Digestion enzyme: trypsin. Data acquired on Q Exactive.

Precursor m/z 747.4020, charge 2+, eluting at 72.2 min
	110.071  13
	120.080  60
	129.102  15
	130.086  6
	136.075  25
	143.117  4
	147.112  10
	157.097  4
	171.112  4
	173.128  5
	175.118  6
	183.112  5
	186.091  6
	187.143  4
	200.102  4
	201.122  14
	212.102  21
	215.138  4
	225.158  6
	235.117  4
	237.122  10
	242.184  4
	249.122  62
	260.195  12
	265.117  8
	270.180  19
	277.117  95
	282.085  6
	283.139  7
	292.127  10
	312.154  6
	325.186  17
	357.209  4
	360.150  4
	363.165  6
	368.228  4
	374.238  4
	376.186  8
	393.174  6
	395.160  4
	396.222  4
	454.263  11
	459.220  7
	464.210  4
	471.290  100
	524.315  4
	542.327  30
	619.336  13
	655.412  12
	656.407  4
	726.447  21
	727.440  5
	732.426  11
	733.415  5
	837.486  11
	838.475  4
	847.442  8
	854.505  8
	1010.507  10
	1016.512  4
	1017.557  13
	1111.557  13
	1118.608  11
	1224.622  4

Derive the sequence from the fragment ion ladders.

Precursor at m/z 747.4020 and 2+, hence neutral mass 1492.789 Da.

For the y series, read from the C-terminus and start from water plus a proton (19.018):
y1 147.112: +128.094 = K
y2 260.195: +113.083 = L/I
y3 374.238: +114.043 = N
y4 471.290: +97.052 = P
y5 542.327: +71.037 = A
y6 655.412: +113.085 = L/I
y7 726.447: +71.035 = A
y8 854.505: +128.058 = Q
y10 1118.608: +264.103 = tentatively T + Y, order unknown
Whole peptide (MH+) minus the last y ion: 375.19 = an unassigned stretch

The b series is read from the N-terminus and starts from a proton (1.007):
b2 277.117: +276.110 = tentatively E + F, order unknown
b3 376.186: +99.069 = V

Result: (276.110 Da)V(264.103 Da)QALAPNLK, incomplete where a mass is shown. Read L as L or I.

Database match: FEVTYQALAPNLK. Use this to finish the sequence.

276.110 = FE (calculated 276.111)
264.103 = TY (calculated 264.111)
Peptide mass: 1492.793 Da (calculated).

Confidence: very high, 99%
Peak assignments: {"Imm-F": 120.08, "y1-H2O": 129.10, "y1-NH3": 130.09, "Imm-Y": 136.08, "y1": 147.11, "int. VT-CO": 173.13, "int. VT-H2O": 183.11, "int. QA": 200.10, "int. VT": 201.12, "int. PN": 212.10, "int. TY-CO": 237.12, "y2-H2O": 242.18, "a2": 249.12, "y2": 260.20, "int. TY": 265.12, "b2": 277.12, "int. APN": 283.14, "int. YQ": 292.13, "int. PNL": 325.19, "y3-NH3": 357.21, "int. YQA": 363.17, "y3": 374.24, "b3": 376.19, "int. TYQ": 393.17, "int. LAPN": 396.22, "y4-NH3": 454.26, "b4-H2O": 459.22, "int. TYQA": 464.21, "y4": 471.29, "y5": 542.33, "y6": 655.41, "y7": 726.45, "y8-NH3": 837.49, "y8": 854.51, "y10": 1118.61}